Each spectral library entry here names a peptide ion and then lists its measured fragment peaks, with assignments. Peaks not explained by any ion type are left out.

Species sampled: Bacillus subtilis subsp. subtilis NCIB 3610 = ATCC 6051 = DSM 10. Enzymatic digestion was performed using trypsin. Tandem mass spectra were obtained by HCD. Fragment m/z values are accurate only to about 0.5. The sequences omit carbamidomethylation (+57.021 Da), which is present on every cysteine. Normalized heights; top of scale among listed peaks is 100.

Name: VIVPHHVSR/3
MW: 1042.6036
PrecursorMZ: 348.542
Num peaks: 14
213.13 15 b2
249.76 25 y4^2+
262.13 9 y2
318.35 85 y5^2+
361.19 32 y3
362.18 5 y3 isotope
366.80 78 y6^2+
416.38 12 y7^2+
498.21 100 y4
499.19 22 y4 isotope
635.26 30 y5
636.32 12 y5 isotope
732.29 38 y6
733.37 14 y6 isotope
How sure: 99%